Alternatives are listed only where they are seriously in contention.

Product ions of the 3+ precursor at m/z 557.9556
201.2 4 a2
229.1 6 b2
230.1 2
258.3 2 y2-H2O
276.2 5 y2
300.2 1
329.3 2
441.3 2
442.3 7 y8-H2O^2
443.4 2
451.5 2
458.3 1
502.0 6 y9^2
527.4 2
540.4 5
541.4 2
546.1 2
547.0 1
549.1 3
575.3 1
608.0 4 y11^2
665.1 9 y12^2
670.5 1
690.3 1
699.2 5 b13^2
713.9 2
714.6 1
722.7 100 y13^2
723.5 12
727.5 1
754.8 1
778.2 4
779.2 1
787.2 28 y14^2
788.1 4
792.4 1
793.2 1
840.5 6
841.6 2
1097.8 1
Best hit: VEDNVLTVARPSDQ[Deamidated]K (0.98)
Modified residues: deamidation on Q14
Calculated mass: 1670.8475 Da
Explained intensity: 72%
Bond coverage: 6 of 14
Neutral mass: 1670.845 Da
Order not shown by the fragments: V5-L6, T7-D13, Q14-K15

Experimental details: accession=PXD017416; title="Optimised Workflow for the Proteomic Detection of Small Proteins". The sample originates from Bacillus subtilis subsp. subtilis str. 168. Experimental condition: strain: 168 trp+; material: cells (intracellular proteins); extract: Lys-C digest; method: LTQ Orbitrap Elite, CID. Fragmentation: CID. Low-resolution MS/MS; allow 0.5 m/z on fragment masses.